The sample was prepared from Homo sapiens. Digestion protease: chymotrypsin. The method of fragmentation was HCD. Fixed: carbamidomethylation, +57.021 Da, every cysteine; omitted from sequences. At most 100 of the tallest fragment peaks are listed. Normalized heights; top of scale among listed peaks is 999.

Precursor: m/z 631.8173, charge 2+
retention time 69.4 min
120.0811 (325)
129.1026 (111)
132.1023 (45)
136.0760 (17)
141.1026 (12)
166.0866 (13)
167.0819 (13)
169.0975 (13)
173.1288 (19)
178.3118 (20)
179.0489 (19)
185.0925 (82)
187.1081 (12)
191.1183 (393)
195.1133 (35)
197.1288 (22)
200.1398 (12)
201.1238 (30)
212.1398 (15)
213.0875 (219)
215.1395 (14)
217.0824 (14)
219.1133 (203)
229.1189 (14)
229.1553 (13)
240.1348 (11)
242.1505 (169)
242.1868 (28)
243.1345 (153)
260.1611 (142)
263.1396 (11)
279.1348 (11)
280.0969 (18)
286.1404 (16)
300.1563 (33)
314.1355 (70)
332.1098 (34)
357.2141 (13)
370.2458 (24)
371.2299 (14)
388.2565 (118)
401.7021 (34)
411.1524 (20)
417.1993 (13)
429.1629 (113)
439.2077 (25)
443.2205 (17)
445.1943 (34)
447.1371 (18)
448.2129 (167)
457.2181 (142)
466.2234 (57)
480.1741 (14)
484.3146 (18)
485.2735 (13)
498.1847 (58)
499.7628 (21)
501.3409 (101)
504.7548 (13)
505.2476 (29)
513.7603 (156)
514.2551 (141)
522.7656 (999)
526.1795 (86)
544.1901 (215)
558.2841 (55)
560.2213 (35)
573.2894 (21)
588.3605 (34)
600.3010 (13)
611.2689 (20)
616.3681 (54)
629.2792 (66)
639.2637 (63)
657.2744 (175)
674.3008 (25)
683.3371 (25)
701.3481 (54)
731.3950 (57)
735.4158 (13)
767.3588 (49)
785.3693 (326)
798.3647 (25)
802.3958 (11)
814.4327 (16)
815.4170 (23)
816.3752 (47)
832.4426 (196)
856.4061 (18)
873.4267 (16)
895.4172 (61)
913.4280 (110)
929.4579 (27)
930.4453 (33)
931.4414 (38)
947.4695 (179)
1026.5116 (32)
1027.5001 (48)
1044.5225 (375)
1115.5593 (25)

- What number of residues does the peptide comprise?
  11 residues in total.

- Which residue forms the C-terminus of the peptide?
  Leucine or isoleucine, symbol L/I.

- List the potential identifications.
  1. FAPDTDDLKQL (99%)

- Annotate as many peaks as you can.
  120.0811 [immonium F], 132.1023 [y1], 141.1026 [int AP-CO], 169.0975 [int AP], 185.0925 [int PD-CO], 191.1183 [a2], 201.1238 [int DL-CO], 213.0875 [int PD], 217.0824 [int DT], 219.1133 [b2], 229.1189 [int DL], 242.1505 [y2-H2O], 242.1868 [int LK], 243.1345 [y2-NH3], 260.1611 [y2], 314.1355 [int PDT], 332.1098 [int DTD], 357.2141 [int DLK], 370.2458 [y3-H2O], 371.2299 [y3-NH3], 388.2565 [y3], 429.1629 [int PDTD], 445.1943 [int TDDL], 447.1371 [int DTDD], 484.3146 [y4-NH3], 485.2735 [int DLKQ], 501.3409 [y4], 513.7603 [y9-H2O²⁺], 514.2551 [y9-NH3²⁺], 522.7656 [y9²⁺], 544.1901 [int PDTDD], 558.2841 [y10²⁺], 616.3681 [y5], 657.2744 [int PDTDDL], 731.3950 [y6], 814.4327 [y7-H2O], 815.4170 [y7-NH3], 832.4426 [y7], 929.4579 [y8-H2O], 930.4453 [y8-NH3], 931.4414 [y8-NH3 iso1], 947.4695 [y8], 1026.5116 [y9-H2O], 1027.5001 [y9-NH3], 1044.5225 [y9], 1115.5593 [y10]

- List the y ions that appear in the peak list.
  y1, y2, y3, y4, y5, y6, y7, y8, y9 and y10.

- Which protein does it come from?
  Complement C3 (C3, P01024), residues 1411 to 1421.

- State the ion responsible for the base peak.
  The m/z 522.7656 peak is y9²⁺, meaning the last 9 residues (PDTDDLKQL), charge 2+.